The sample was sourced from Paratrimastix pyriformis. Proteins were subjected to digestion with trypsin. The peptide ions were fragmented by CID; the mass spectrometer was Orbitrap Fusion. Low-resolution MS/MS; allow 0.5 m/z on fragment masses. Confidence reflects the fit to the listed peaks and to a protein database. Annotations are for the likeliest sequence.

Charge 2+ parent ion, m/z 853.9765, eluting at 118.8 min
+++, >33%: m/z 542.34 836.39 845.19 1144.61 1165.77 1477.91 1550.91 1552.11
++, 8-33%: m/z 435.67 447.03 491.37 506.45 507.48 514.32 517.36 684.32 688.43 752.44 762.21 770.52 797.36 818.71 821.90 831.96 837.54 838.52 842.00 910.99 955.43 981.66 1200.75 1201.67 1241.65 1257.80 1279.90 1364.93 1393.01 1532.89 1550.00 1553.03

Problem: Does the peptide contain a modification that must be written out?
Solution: Yes, report a TMT 6/10/11-plex tag on the N-terminus.

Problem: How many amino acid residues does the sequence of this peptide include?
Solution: The peptide has 13 residues.

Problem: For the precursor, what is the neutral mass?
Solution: 1705.938 Da, obtained as 2 × (m/z − 1.00728).

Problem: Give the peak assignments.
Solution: 514.32 -> a3, 542.34 -> b3, 752.44 -> b5, 797.36 -> y6, 845.19 -> p-H2O 2+, 955.43 -> y8, 981.66 -> b8, 1144.61 -> b9, 1165.77 -> y10, 1257.80 -> b10, 1279.90 -> y11, 1532.89 -> b12

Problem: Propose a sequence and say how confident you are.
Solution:
1) (+229.16)-PTNPLSAAYIQFR: very high, 99%

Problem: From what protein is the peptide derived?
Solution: Ribosome production factor 1 (PAPYR_6219, A0ABQ8UI52), residues 404 to 416.

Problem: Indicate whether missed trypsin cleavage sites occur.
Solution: Missed sites: 0.

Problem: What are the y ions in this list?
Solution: y6, y8, y10 and y11.

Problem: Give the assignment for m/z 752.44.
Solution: That's b5 at m/z 752.44, in other words the first 5 residues (PTNPL), charge 1+.